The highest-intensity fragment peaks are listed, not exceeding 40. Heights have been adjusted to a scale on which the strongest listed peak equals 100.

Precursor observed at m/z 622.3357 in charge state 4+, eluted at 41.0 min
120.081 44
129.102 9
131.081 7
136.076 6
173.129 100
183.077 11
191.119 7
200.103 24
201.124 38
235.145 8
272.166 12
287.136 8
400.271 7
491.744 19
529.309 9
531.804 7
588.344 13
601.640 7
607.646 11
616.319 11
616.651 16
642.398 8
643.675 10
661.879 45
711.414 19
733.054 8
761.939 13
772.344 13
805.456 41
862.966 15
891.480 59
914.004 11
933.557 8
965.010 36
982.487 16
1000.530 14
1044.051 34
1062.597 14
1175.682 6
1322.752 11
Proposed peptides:
1. SIAQSAFGDSTVFIEKYLEKPR (fairly high, 90%)
Modified residues: none; Calculated mass: 2485.2853 Da; Cleavages seen: 17 of 21; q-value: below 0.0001; Source protein: Pyruvate carboxylase subunit A (pycA, Q6M0D0); Location: 186-207; Taxon: Methanococcus maripaludis; Precursor neutral mass: 2485.314 Da
Labelled peaks:
120.081 44 F immonium
129.102 9 unassigned
131.081 7 unassigned
136.076 6 Y immonium
173.129 100 a_2
183.077 11 unassigned
191.119 7 unassigned
200.103 24 AQ internal
201.124 38 b_2
235.145 8 unassigned
272.166 12 b_3
287.136 8 AQS internal
400.271 7 y_3
491.744 19 unassigned
529.309 9 y_4
531.804 7 y_8++
588.344 13 y_9++
601.640 7 unassigned
607.646 11 unassigned
616.319 11 unassigned
616.651 16 unassigned
642.398 8 y_5
643.675 10 y_16+++
661.879 45 y_10++
711.414 19 y_11++
733.054 8 unassigned
761.939 13 y_12++
772.344 13 unassigned
805.456 41 y_6
862.966 15 y_14++
891.480 59 y_15++
914.004 11 unassigned
933.557 8 y_7
965.010 36 y_16++
982.487 16 unassigned
1000.530 14 y_17++
1044.051 34 y_18++
1062.597 14 y_8
1175.682 6 y_9
1322.752 11 y_10

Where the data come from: The study's record names Nitratidesulfovibrio vulgaris str. Hildenborough and Methanococcus maripaludis S2. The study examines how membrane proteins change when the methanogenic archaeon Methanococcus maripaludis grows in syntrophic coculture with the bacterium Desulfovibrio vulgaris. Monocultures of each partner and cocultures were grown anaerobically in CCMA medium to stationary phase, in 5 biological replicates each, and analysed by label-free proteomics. Proteolytic enzyme: trypsin. These are HCD spectra acquired on Orbitrap Exploris 480.